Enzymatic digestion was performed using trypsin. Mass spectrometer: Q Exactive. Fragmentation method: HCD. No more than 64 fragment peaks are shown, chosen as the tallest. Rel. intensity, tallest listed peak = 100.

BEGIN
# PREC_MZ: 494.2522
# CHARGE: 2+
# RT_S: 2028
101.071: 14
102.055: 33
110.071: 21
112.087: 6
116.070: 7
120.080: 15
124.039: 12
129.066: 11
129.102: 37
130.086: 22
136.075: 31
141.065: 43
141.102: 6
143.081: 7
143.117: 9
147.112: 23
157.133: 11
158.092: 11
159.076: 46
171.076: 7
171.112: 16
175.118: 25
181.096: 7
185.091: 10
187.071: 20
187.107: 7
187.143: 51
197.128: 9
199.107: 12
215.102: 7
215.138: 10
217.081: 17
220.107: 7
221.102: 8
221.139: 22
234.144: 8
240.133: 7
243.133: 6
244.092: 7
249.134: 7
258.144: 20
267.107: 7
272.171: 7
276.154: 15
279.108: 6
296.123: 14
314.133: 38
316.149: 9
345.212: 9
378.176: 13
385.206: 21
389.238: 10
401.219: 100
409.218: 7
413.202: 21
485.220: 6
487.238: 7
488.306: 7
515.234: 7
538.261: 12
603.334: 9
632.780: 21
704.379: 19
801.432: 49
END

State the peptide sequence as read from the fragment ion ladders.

For precursor m/z 494.2522 and charge 2+: neutral mass 986.490 Da.

From a start of water plus a proton (19.018), the y ions read from the C-terminal end:
y1 147.112: +128.094 = K
y2 276.154: +129.042 = E
y3 389.238: +113.084 = L/I
y4 488.306: +99.068 = V
y5 603.334: +115.028 = D
y6 704.379: +101.045 = T
y7 801.432: +97.053 = P
From the last y ion up to MH+: 186.07 = a gap that may be W, or A + D, or E + G (this step gives no order)

Result: (186.07 Da)PTDVLEK, incomplete where a mass is shown. Leu and Ile weigh the same, so both are written L.

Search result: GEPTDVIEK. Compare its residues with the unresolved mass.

GE weighs 186.064, for the gap of 186.07.
Calculated mass 986.492 Da; observed 986.490 Da.

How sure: very high
Annotated peaks:
147.112 y1
276.154 y2
389.238 y3
488.306 y4
603.334 y5
704.379 y6
801.432 y7
401.219 y7++
187.071 b2
129.102 y1-H2O
130.086 y1-NH3
258.144 y2-H2O
159.076 a2
296.123 int(PTD-H2O)
314.133 int(PTD)
316.149 int(TDV)
413.202 int(PTDV)
102.055 immonium E